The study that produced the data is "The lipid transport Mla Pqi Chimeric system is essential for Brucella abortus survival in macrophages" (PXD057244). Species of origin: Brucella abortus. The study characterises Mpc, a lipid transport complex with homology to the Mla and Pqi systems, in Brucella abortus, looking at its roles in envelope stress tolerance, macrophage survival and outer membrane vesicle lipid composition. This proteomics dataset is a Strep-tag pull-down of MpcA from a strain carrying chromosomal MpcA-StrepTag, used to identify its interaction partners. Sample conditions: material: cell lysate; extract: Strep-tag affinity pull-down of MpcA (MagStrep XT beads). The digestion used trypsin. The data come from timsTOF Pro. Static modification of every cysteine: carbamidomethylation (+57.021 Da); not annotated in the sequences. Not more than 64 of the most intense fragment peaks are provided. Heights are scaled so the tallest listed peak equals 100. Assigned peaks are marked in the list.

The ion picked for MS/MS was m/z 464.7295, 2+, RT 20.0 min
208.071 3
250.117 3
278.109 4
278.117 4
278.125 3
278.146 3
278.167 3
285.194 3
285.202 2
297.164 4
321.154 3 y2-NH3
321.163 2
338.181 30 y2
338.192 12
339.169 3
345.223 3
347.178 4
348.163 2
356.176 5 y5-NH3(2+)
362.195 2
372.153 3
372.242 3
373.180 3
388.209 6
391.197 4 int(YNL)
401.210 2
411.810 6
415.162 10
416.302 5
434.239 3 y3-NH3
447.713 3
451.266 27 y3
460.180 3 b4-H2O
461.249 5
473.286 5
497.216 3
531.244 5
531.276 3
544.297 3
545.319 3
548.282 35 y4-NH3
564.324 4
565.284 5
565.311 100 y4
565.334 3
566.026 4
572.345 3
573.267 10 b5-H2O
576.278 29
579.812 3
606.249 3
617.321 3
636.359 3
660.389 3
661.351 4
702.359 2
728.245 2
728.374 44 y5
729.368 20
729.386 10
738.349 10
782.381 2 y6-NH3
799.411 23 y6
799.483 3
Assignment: EAYNLYR [0.99]
Mods: none
Formula: C42H61N11O13
Monoisotopic mass: 927.4450 Da
Precursor mass error: -0.6 ppm
Cleavages seen: 5 of 6
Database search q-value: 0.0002
Protein: 3-methylmercaptopropionyl-CoA dehydrogenase (BruAb2_0437, Q578S3)
Protein positions: 81-87
Species: Brucella abortus
Precursor neutral mass: 927.444 Da
Order not shown by the fragments: Y6-R7